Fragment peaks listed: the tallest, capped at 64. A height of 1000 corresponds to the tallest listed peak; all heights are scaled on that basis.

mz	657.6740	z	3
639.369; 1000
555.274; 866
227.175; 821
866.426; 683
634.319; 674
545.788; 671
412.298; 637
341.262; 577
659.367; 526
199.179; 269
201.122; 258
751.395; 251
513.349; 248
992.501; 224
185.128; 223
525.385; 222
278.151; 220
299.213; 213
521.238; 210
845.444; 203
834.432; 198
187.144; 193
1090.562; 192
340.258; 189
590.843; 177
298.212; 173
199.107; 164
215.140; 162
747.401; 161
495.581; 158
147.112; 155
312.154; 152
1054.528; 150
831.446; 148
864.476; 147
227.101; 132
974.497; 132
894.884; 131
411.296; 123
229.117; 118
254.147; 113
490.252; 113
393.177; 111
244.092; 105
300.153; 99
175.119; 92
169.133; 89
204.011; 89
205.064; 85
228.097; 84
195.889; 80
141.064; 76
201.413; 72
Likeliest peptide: TPLDQPVDIGTSLIQDMK 99%
Elemental formula: C85H143N21O30S; Error: -1.5 ppm; Taxon: Homo sapiens; Precursor neutral mass: 1970.000 Da; Order not fixed by the main ion series: T1-P2, L3-Q5, P6-V7, G10-T11
Peaks accounted for: 147.112 is y1, 199.107 is b2, 278.151 is y2, 312.154 is int(PVD), 393.177 is y3, 521.238 is y4, 555.274 is b5, 634.319 is y5, 747.401 is y6, 751.395 is b7, 834.432 is y7, 866.426 is b8, 974.497 is y9-18, 992.501 is y9

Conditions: Species of origin: Homo sapiens. Sample conditions: strain: K562; treatment: none (nuclear proteome); extract: nuclear extract, FASP digest; method: label-free, SAX fractionation; fraction: SAX pH 6. The protein sample was treated with trypsin for digestion. Fragmentation | HCD.